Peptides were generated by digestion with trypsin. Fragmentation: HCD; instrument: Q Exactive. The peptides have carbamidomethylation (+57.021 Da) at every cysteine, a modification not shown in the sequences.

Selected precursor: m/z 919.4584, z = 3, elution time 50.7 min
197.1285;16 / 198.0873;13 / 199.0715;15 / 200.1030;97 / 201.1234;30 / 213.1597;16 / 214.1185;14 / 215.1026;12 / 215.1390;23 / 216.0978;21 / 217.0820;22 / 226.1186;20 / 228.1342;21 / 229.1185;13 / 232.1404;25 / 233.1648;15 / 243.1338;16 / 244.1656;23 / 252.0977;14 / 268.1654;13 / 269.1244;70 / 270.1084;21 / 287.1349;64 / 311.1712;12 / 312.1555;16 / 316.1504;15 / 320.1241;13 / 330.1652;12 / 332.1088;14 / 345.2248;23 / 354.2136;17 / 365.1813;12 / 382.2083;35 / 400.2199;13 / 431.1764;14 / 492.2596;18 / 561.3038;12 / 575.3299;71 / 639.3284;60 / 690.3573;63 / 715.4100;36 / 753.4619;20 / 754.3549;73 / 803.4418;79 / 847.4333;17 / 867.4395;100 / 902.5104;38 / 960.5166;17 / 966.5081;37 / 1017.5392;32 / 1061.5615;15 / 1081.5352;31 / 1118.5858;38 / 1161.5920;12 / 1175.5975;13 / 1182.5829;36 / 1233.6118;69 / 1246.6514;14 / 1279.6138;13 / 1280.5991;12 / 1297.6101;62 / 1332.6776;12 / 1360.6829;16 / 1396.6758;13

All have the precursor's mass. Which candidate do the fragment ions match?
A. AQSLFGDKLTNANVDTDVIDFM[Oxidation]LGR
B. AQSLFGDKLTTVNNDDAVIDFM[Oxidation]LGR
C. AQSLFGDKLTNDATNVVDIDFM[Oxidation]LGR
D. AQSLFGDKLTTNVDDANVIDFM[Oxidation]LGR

The peptide is AQSLFGDKLTNANVDTDVIDFM[Oxidation]LGR (A). b and y ions with a match: 20 for A, 13 for B, 14 for C and 13 for D.

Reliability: 0.99
Interpreted peaks: 197.13 int LT-H2O, 198.09 int QS-H2O, 199.07 int DT-H2O, 200.10 b2+, 201.12 int SL, 213.16 int VI, 214.12 int NV, 215.10 int VD, 215.14 int LT, 216.10 int QS, 217.08 int DT, 229.12 int ID, 232.14 y2+, 269.12 b3-H2O+, 270.11 b3-NH3+, 287.13 b3+, 316.15 int VDT, 320.12 int FGD, 332.11 int DTD, 345.22 y3+, 382.21 b4-H2O+, 400.22 b4+, 431.18 int VDTD, 492.26 y4+, 575.33 y5-CH4SO+, 639.33 y5+, 690.36 y6-CH4SO+, 754.35 y6+, 803.44 y7-CH4SO+, 847.43 b8+, 867.44 y7+, 902.51 y8-CH4SO+, 960.52 b9+, 966.51 y8+, 1017.54 y9-CH4SO+, 1061.56 b10+, 1081.54 y9+, 1118.59 y10-CH4SO+, 1175.60 b11+, 1182.58 y10+, 1233.61 y11-CH4SO+, 1246.65 b12+, 1297.61 y11+, 1332.68 y12-CH4SO+, 1360.68 b13+, 1396.68 y12+